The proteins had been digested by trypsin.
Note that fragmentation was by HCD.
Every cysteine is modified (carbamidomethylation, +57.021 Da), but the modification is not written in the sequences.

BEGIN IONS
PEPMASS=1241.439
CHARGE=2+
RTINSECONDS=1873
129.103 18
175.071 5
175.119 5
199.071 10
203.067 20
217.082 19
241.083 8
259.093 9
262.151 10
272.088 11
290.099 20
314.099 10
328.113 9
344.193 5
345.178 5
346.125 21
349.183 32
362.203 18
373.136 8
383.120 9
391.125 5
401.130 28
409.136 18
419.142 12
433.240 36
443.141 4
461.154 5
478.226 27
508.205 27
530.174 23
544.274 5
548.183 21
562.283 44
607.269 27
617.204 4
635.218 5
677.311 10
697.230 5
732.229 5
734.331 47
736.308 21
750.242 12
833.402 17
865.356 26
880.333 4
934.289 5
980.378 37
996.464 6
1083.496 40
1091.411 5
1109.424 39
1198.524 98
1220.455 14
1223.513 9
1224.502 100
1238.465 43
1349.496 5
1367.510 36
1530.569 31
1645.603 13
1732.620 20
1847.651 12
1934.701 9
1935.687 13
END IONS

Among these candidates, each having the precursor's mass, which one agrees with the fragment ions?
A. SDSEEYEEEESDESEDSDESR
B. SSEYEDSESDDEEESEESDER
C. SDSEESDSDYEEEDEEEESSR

Best fit: C

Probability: 99%
Assignments: [(1238.465, "y10"), (1109.424, "y9"), (980.378, "y8"), (1367.510, "y11"), (349.183, "y3"), (1530.569, "y12"), (401.130, "b4-H2O"), (478.226, "y4"), (607.269, "y5"), (865.356, "y7"), (530.174, "b5-H2O"), (346.125, "SEE internal"), (548.183, "b5"), (736.308, "y6"), (203.067, "b2"), (290.099, "b3"), (1732.620, "y14"), (217.082, "SE internal"), (1220.455, "y10-H2O"), (1645.603, "y13"), (419.142, "b4"), (1847.651, "y15"), (750.242, "b7"), (272.088, "b3-H2O"), (199.071, "SE-H2O internal"), (262.151, "y2"), (1934.701, "y16"), (259.093, "EE internal"), (328.113, "SEE-H2O internal"), (241.083, "EE-H2O internal"), (934.289, "b9-H2O"), (175.071, "a2"), (732.229, "b7-H2O"), (461.154, "DSEE internal"), (1091.411, "y9-H2O"), (635.218, "b6"), (1349.496, "y11-H2O"), (175.119, "y1"), (617.204, "b6-H2O")]